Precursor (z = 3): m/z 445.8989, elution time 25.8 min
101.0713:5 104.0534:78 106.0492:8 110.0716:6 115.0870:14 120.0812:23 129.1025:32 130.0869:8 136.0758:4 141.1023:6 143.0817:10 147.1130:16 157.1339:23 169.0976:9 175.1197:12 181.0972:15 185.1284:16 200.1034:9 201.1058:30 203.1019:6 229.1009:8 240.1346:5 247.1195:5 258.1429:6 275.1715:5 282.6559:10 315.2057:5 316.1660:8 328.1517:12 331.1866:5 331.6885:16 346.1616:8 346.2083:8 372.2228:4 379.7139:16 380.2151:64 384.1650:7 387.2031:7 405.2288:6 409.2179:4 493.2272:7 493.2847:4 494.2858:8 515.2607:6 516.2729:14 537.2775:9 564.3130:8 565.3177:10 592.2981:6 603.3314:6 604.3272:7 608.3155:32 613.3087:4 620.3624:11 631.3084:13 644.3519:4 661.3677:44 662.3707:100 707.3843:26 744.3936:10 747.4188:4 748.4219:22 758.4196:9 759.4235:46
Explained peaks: 129.1025 y1-H2O; 120.0812 Imm-F; 147.1130 y1; 516.2729 y6; 631.3084 y7; 328.1517 b3-H2O; 744.3936 y8; 130.0869 y1-NH3; 346.1616 b3; 493.2272 b4; 110.0716 Imm-H; 592.2981 b5; 247.1195 b4 2+; 315.2057 y3; 372.2228 y4
Ranking:
1. HAHFVLDGSGPAK, 90%
Precursor error: +1.3 ppm | Explained intensity: 18% | Cleavages seen: 8 of 12 | Measured neutral mass: 1334.675 Da

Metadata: The sample was prepared from Burkholderia sp. H5.7(2011). Sample conditions: strain: SRS-46; genome: SAMN08567954; material: cells; treatment: untreated (no uranium); dose: 0 µM uranium; time: 1 day; medium: 4 M medium with 0.04% yeast extract. Protease used: trypsin. Run on Q Exactive.